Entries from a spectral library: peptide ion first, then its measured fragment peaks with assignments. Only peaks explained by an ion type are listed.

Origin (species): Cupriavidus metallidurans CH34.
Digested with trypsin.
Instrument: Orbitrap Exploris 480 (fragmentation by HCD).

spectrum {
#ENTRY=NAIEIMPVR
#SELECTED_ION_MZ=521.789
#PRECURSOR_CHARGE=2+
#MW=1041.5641
m/z|Abund|assignment
744.4083|999|y6+
158.0923|985|a2+
186.0877|725|b2+
175.1189|703|y1+
243.1330|598|y4-NH3++
615.3646|591|y5+
857.4902|537|y7+
354.2139|315|y3-NH3+
371.2411|287|y3+
299.1713|257|b3+
502.2804|253|y4+
}
Est. probability: 0.99

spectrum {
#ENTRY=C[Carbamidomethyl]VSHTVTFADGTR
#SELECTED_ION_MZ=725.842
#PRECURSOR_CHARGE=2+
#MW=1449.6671
m/z|Abund|assignment
333.1891|999|y3+
232.1119|772|a2+
967.4879|761|y9+
866.4345|588|y8+
767.3669|452|y7+
1191.5640|308|y11+
716.8400|198|precursor-H2O++
749.3574|192|y7-H2O+
175.1190|181|y1+
585.2413|169|b5+
1104.5356|167|y10+
}
Est. probability: 0.99

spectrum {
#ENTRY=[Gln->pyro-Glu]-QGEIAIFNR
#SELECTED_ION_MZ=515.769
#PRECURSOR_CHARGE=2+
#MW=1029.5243
m/z|Abund|assignment
620.3502|999|y5+
436.2295|959|y3+
549.3126|846|y4+
383.1918|598|a4+
175.1187|512|y1+
120.0806|502|F immonium
411.1831|488|b4+
298.1030|288|b3+
845.4554|264|y7-NH3+
272.1351|202|y2-NH3+
419.2039|179|y3-NH3+
733.4331|136|y6+
482.2230|127|b5+
289.1602|110|y2+
}
Est. probability: 0.99